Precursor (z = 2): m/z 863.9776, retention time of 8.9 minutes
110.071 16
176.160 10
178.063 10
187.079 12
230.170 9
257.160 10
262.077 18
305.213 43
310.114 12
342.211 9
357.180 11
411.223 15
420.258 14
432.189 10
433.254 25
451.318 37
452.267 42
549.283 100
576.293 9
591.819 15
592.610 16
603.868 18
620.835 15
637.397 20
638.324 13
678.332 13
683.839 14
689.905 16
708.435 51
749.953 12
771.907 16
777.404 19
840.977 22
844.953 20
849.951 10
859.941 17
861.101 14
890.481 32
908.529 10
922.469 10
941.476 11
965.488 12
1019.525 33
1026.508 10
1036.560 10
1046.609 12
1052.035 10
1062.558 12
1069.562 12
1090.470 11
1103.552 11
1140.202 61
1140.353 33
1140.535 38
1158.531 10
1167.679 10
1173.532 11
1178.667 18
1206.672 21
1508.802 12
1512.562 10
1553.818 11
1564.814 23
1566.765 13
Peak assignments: y(1) (451.318), y(2) (637.397), y(3) (708.435), y(7) (1178.667), b(2) (549.283), b(3) (678.332), b(4) (777.404), b(5) (890.481), b(6) (1019.525), whole tag (305.213)
Best hit: [TMTpro]-EN[Deamidated]EVLEAWK[TMTpro] (98%)
PTMs: a TMTpro tag on the N-terminus, deamidation on N2 and a TMTpro tag on K9; Chemical formula: C66[13C]14H125N13[15N]4O24; Calculated monoisotopic mass: 1725.9434 Da; Precursor mass error: -1.6 ppm; Explained intensity: 31%; Backbone bonds with an ion: 7 of 8; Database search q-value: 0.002; Source protein: Spectrin beta chain, non-erythrocytic 1 (SPTBN1, Q01082); Position in protein: 1886-1894; Neutral mass: 1725.941 Da; Residues whose order the peaks leave open: E1-N2

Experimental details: Material from Homo sapiens was analysed. Sample details: run type: fraction series; material: spinal cord tissue; extract: high-pH reversed-phase peptide fraction; fraction: 54. The protein sample was treated with trypsin for digestion. Data were collected with HCD fragmentation on Orbitrap Astral.